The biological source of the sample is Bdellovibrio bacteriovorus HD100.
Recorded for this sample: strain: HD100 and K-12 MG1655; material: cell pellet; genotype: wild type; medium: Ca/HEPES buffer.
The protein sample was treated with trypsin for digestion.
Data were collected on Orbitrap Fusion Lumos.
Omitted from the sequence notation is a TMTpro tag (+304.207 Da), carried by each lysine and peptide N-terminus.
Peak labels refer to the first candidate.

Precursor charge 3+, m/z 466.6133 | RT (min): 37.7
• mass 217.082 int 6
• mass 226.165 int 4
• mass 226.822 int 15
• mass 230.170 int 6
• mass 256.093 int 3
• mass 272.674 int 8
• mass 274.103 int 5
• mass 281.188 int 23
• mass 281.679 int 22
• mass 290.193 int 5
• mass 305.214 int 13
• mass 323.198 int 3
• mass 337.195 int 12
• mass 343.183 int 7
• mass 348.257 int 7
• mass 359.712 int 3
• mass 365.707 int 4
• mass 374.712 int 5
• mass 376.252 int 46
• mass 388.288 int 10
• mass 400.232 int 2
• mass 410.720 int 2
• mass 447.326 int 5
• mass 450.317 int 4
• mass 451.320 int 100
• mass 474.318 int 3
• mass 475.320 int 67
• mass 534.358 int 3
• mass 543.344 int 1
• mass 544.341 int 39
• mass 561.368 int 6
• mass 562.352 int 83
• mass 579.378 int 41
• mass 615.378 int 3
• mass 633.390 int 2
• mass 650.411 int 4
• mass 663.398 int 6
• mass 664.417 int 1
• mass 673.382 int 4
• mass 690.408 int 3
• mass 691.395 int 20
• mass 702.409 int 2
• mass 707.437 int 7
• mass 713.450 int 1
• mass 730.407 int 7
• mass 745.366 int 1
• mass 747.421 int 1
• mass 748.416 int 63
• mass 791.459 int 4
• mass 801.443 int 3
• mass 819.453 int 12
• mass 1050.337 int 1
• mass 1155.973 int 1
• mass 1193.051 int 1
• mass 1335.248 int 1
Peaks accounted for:
ion	m/z
SE internal	217.08
y1++	226.17
SEG-H2O internal	256.09
SEG internal	274.10
y2-NH3++	281.68
y2++	290.19
intact tag	305.21
a1	348.26
b1	376.25
a2	447.33
y1	451.32
b2	475.32
a3	534.36
b3-H2O	544.34
y2-H2O	561.37
b3	562.35
y2	579.38
y3-NH3	633.39
y3	650.41
a4	663.40
b4-H2O	673.38
y4-NH3	690.41
b4	691.40
y4	707.44
b5-H2O	730.41
b5	748.42
a6	791.46
b6-H2O	801.44
b6	819.45
What it could be:
  AVSEGAQK [0.99]
Mods: only the fixed ones
Intensity explained: 83%
Cleavages seen: 7 of 7
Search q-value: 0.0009
Residues whose order the peaks leave open: none